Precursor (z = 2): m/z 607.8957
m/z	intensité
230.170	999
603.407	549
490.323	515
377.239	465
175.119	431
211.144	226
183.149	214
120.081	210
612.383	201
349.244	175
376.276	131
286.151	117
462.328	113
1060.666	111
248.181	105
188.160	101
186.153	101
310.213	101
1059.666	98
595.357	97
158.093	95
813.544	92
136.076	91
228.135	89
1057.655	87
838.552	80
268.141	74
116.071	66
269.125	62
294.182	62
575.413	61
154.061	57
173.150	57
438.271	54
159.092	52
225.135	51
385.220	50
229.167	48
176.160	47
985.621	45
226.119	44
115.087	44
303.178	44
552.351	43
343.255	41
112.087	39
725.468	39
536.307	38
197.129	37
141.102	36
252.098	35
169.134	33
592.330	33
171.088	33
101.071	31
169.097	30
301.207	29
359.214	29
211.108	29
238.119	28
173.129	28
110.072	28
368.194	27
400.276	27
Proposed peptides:
  [+229.1629]-FLIPLVQR (prob. 99%)
Elemental formula: C56[13C]4H100N13[15N]O12
Monoisotopic mass: 1213.7750 Da
Observed mass: 1213.777 Da
Residues the ladder does not order: P4-L5
Peak annotations:
101.071  Imm-Q
112.087  Imm-R-NH3
120.081  Imm-F
158.093  y1-NH3
175.119  y1
183.149  int. IP-CO
211.144  int. IP
228.135  int. VQ
230.170  whole tag
286.151  y2-NH3
303.178  y2
310.213  int. PLV
349.244  a1
377.239  b1
385.220  y3-NH3
438.271  int. PLVQ
462.328  a2
490.323  b2
575.413  a3
595.357  y5-NH3
603.407  b3
612.383  y5
725.468  y6
813.544  b5
838.552  y7

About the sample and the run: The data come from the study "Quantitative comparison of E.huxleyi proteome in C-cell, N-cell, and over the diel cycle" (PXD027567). Sample: Emiliania huxleyi. The protein sample was treated with trypsin for digestion. Spectra were recorded on Q Exactive HF using HCD fragmentation.